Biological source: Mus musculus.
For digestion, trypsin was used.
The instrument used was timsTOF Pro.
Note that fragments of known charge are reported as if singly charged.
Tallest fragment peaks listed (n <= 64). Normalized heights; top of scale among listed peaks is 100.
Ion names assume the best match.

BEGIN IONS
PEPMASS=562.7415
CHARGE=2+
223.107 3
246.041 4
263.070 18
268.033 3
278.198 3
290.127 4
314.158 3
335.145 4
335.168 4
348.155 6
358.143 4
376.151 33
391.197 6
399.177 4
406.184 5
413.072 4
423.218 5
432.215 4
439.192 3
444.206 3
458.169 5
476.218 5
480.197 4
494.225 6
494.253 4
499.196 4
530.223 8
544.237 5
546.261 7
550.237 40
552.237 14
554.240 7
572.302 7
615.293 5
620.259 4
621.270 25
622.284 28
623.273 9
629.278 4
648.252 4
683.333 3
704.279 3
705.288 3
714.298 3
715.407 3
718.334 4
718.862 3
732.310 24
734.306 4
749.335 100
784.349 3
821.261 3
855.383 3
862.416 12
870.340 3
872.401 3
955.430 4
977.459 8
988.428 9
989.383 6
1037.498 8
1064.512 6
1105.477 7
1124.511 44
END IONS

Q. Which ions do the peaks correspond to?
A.
263.070	b2
335.145	y2
348.155	a3
358.143	b3-H2O
376.151	b3
406.184	y3
550.237	y5
554.240	parent-NH3^2
621.270	y6
732.310	y7-NH3
749.335	y7
862.416	y8
977.459	y9

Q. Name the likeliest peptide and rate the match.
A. M(+15.99)DIQAGSAC(+57.02)R - firm

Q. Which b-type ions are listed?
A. b2 and b3.